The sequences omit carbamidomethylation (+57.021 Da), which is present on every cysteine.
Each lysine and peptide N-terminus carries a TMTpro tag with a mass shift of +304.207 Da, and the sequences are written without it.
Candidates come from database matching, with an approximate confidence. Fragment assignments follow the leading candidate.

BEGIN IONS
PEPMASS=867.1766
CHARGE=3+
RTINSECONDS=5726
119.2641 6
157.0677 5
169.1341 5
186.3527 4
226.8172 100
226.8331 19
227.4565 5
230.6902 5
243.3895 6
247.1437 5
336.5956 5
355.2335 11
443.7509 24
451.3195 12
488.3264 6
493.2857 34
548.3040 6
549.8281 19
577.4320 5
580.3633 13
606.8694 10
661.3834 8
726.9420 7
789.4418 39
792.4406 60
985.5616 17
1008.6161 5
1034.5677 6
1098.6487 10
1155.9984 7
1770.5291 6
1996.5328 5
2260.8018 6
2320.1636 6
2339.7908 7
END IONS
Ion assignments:
int. ILQ 355.23
y1 451.32
y2 580.36
b4 661.38
b5 789.44
y4 792.44
b7 985.56
y6 1034.57
b8 1098.65
Top hit: LGADQPVILQLLEIPDEK
Posterior probability: 90%
Lower-ranked matches: nothing close
Formula: C106[13C]14H201N23[15N]4O35
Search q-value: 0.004
Source protein: Malate dehydrogenase (mdh, P61973)
Protein's organism: Bdellovibrio bacteriovorus
Observed mass: 2598.508 Da
Peptide ends: one end was not made by the enzyme

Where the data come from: Proteolytic enzyme: trypsin. Source instrument: Orbitrap Fusion Lumos.